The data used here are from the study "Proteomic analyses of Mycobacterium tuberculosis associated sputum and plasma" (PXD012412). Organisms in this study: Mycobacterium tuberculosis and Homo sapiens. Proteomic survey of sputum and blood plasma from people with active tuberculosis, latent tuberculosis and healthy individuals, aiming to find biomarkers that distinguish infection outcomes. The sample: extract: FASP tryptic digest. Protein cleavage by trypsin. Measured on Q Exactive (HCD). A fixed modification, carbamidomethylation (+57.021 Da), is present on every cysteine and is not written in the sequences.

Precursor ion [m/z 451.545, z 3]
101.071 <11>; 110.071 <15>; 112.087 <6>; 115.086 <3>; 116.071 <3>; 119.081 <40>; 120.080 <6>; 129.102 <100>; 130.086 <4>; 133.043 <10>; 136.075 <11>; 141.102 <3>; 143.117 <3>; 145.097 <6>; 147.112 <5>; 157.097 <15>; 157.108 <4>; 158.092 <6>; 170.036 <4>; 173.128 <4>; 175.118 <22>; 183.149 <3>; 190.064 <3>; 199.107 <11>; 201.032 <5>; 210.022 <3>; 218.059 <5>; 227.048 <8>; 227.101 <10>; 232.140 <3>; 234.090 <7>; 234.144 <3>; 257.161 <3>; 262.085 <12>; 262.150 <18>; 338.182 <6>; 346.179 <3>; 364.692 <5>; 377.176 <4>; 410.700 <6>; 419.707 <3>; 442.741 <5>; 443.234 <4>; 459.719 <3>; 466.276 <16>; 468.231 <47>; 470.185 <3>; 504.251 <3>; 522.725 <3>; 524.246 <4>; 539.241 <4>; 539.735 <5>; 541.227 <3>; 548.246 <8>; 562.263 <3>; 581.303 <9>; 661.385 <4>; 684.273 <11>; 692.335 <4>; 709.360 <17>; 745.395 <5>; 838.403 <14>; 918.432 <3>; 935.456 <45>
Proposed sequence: GVTCPEQDKYR [confident]
Modifications: only the fixed ones
Chemical formula: C56H89N17O20S
Calculated monoisotopic mass: 1351.6190 Da
Bond coverage: 9 of 10
Protein: Myeloperoxidase (MPO, P05164)
Species: Homo sapiens
Precursor neutral mass: 1351.613 Da
Termini: one end was not made by the enzyme
Stretches of unproven order: G1-V2
Peak assignments:
  101.07 immonium Q
  112.09 immonium R-NH3
  129.10 a2
  133.04 immonium C(cam)
  136.08 immonium Y
  157.10 b2
  157.11 y1-H2O
  158.09 y1-NH3
  175.12 y1
  199.11 internal-PE-CO
  227.10 internal-PE
  234.09 internal-TC-CO
  262.09 internal-TC
  338.18 y2
  346.18 y5-H2O^2
  410.70 y6-H2O^2
  419.71 y6^2
  459.72 y7-NH3^2
  466.28 y3
  468.23 y7^2
  470.19 internal-PEQD
  539.24 y8-H2O^2
  539.74 y8-NH3^2
  548.25 y8^2
  581.30 y4
  692.34 y5-NH3
  709.36 y5
  838.40 y6
  918.43 y7-NH3
  935.46 y7